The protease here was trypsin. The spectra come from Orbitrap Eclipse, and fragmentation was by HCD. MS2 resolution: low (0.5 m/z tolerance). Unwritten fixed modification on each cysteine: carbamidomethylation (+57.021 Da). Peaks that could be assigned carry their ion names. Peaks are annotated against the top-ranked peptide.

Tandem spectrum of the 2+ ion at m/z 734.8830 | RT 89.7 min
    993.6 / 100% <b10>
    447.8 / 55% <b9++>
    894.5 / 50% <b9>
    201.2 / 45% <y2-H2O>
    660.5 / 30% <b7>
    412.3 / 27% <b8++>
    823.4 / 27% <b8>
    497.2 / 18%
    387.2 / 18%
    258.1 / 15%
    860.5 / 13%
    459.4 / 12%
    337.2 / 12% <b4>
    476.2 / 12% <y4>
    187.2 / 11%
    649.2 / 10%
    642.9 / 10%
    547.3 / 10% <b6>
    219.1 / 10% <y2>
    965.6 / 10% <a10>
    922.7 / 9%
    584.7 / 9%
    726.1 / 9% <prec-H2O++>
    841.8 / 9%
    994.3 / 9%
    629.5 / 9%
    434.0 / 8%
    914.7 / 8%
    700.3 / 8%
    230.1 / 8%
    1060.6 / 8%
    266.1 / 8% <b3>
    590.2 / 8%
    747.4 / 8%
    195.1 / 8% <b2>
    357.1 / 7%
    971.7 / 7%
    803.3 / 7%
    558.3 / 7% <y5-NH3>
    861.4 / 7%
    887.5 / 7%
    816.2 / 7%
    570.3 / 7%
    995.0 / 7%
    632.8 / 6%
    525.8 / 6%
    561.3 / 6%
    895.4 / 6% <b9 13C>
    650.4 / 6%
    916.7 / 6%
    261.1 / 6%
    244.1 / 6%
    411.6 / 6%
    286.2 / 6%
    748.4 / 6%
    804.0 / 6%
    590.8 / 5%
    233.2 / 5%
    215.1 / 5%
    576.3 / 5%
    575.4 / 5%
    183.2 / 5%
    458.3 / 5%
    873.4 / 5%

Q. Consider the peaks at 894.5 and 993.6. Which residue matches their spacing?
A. For a gap of 99.1, the match is valine (V), with residue mass 99.1.

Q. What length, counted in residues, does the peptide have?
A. Number of residues: 14.

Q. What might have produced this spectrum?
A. GHAAPILYAVWAEA
Match probability: 99%
Not ruled out: none

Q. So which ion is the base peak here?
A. m/z 993.6 = b10; the first 10 residues (GHAAPILYAV), charge 1+.

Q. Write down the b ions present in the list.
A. b2, b3, b4, b6, b7, b8, b9 and b10.

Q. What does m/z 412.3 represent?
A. At m/z 412.3 the ion is b8++, which denotes the first 8 residues (GHAAPILY), charge 2+.

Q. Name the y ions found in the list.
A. y2 and y4.